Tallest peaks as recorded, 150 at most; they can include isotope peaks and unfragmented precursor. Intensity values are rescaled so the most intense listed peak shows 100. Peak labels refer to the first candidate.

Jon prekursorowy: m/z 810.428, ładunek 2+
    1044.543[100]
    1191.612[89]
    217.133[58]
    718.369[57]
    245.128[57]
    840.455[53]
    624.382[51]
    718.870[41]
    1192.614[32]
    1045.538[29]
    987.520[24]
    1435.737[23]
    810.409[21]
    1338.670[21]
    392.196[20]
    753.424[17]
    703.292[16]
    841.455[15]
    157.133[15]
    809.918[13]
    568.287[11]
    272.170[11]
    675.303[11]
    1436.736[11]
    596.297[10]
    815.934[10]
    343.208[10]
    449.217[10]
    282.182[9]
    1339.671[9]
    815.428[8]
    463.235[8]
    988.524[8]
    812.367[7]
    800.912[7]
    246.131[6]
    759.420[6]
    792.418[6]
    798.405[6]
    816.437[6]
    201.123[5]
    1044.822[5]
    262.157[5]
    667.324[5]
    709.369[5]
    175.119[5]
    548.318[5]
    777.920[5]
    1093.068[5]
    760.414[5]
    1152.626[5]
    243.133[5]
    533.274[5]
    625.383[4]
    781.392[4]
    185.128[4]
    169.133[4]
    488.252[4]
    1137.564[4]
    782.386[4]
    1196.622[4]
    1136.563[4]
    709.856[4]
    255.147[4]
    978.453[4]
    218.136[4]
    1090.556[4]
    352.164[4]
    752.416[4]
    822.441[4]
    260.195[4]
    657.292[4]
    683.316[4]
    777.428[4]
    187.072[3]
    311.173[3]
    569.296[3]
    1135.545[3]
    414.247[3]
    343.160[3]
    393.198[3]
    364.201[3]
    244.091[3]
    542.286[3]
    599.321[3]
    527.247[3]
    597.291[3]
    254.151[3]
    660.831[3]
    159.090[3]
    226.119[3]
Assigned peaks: [(157.13, "a(2)"), (175.12, "y(1)"), (185.13, "b(2)"), (217.13, "internal-PF-CO"), (218.14, "internal-PF-CO 13C"), (245.13, "internal-PF"), (246.13, "internal-PF 13C"), (255.15, "y(2)-NH3"), (272.17, "y(2)"), (282.18, "b(3)"), (343.21, "y(3)"), (352.16, "internal-FFG"), (392.20, "internal-PFF"), (393.20, "internal-PFF 13C"), (414.25, "y(4)"), (449.22, "internal-PFFG"), (624.38, "y(6)"), (625.38, "y(6) 13C"), (660.83, "y(12)-H2O++"), (683.32, "internal-PFFGFS"), (709.37, "y(13)-H2O++"), (709.86, "y(13)-NH3++"), (718.37, "y(13)++"), (718.87, "y(13)++ 13C"), (753.42, "y(7)"), (822.44, "y(8)-H2O"), (840.46, "y(8)"), (841.46, "y(8) 13C"), (987.52, "y(9)"), (988.52, "y(9) 13C"), (1044.54, "y(10)"), (1045.54, "y(10) 13C"), (1191.61, "y(11)"), (1192.61, "y(11) 13C"), (1338.67, "y(12)"), (1339.67, "y(12) 13C"), (1435.74, "y(13)"), (1436.74, "y(13) 13C")]
Sequence: ALPFFGFSEPLAAPR
Estimated probability: 0.99
Mods: none | Formula: C79H114N18O19 | Theoretical neutral mass: 1618.8508 Da | Matched intensity: 74% | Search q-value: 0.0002 | Precursor neutral mass: 1618.841 Da

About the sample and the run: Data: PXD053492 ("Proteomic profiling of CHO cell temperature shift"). Species: Cricetulus griseus. Conditions of this sample: strain: CHO-K1 (monoclonal antibody producing); material: cells; medium: SFM-II; treatment: temperature shift to 31 °C. Proteins were proteolysed with trypsin. Instrument: Orbitrap Eclipse (fragmentation by HCD).